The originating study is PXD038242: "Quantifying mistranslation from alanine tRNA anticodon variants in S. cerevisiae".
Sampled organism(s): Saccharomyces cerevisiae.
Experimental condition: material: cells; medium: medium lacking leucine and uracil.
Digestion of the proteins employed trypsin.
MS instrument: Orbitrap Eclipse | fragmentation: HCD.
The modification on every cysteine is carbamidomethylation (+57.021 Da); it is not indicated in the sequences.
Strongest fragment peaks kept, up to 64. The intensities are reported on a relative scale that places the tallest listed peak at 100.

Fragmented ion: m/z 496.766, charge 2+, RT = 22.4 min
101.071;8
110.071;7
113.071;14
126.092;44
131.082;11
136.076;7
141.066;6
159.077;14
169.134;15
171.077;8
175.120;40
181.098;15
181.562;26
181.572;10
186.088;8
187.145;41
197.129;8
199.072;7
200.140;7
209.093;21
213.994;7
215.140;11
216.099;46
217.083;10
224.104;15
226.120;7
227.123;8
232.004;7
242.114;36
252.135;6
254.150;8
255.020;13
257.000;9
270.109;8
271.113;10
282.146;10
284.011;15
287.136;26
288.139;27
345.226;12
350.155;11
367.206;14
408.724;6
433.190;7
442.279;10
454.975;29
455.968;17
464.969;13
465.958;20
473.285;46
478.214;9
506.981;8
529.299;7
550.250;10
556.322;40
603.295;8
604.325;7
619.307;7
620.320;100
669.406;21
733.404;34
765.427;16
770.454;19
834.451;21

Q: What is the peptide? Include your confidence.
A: ASTIM[+15.9949]QK[+42.0106]R [99%]

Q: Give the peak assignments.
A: 101.07 = imm Q | 126.09 = imm K(ac)-NH3 | 131.08 = a2 | 141.07 = b2-H2O | 159.08 = b2 | 175.12 = y1 | 242.11 = b3-H2O | 345.23 = y2 | 367.21 = y5++ | 408.72 = y6-H2O++ | 473.29 = y3 | 556.32 = y4-CH4SO | 603.30 = y4-NH3 | 620.32 = y4 | 669.41 = y5-CH4SO | 733.40 = y5 | 770.45 = y6-CH4SO | 834.45 = y6

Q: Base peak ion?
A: Identity of m/z 620.320: y4 - the last 4 residues (MQKR), charge 1+.